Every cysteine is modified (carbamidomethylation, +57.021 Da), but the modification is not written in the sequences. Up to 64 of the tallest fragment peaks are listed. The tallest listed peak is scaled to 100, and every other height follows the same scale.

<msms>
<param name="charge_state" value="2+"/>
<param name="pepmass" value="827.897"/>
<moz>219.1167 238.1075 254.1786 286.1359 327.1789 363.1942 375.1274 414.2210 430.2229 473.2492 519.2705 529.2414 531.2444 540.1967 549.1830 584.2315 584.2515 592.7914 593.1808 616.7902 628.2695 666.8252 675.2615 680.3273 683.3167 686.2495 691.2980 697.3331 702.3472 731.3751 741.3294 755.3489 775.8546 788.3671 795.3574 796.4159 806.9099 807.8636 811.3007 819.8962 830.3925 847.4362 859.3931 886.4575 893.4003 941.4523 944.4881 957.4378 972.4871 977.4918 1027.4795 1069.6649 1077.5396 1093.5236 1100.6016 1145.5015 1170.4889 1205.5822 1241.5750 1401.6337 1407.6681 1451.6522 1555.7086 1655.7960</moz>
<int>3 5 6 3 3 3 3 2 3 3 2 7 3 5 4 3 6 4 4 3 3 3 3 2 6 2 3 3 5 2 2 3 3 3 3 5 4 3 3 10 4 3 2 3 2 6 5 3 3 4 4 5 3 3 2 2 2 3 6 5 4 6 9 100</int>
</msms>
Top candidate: (+26.02)-VKCDVSSGLVCYNK
Confidence: 0.85
Calculated mass: 1653.7855 Da; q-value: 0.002; Precursor neutral mass: 1653.779 Da; Stretches of unproven order: V1-K2, S6-G8, C11-K14
Peak annotations: 414.2210 (b3); 529.2414 (b4); 584.2515 (y4); 683.3167 (y5); 697.3331 (b6-H2O); 796.4159 (y6); 859.3931 (b8); 944.4881 (a9); 972.4871 (b9); 1027.4795 (y9); 1241.5750 (y11); 1401.6337 (y12)

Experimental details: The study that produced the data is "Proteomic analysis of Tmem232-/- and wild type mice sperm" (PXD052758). Sample origin: Mus musculus. Experimental condition: material: sperm from caudal epididymis; time: 8 weeks old; multiplexed genotypes: Tmem232 knockout and wild type. Cleaved with trypsin. Instrument for these spectra: timsTOF Pro. Fragments with a clear isotope pattern were recalculated as singly charged ions.